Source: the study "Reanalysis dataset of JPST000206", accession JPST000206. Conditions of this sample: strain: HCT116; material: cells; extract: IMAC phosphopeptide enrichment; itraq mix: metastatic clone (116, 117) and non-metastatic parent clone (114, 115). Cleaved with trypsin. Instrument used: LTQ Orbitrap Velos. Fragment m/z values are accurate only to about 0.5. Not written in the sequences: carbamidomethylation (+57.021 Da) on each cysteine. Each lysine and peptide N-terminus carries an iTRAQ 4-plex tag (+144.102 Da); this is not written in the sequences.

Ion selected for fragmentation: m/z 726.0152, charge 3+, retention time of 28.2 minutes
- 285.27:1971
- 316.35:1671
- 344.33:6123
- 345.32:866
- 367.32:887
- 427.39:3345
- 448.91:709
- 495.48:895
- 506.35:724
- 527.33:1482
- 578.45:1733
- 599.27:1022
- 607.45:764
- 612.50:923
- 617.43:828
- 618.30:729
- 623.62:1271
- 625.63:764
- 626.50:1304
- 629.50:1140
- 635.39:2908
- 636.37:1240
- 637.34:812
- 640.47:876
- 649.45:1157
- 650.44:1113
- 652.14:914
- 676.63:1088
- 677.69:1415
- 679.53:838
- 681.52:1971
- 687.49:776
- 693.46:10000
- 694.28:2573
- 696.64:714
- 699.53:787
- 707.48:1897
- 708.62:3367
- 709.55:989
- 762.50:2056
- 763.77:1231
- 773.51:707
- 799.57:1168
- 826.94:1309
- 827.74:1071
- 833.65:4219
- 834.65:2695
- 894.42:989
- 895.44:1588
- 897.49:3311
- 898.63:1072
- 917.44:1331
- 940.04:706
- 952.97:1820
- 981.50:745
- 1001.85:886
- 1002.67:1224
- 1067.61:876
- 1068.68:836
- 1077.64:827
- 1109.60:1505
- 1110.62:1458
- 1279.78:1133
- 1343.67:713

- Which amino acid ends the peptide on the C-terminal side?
  Arginine, R.

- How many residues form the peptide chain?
  18 residues.

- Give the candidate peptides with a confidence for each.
  AGAPHALAPHPDRFS[Phospho]HDR (0.99)

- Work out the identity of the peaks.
  a3	316.35
b3	344.33
y3	427.39
y10^3	448.91
y8-H3PO4^2	506.35
b5	578.45
y10-H3PO4^2 or y9^2	623.62
b12^2	640.47
b6	649.45
prec-H3PO4^3	693.46
b7	762.50
y6-H3PO4	799.57
b8	833.65
b8+i	834.65
y6	897.49
y6+i	898.63
b17^2	1001.85
b10	1067.61
y8	1109.60
b12	1279.78
y10	1343.67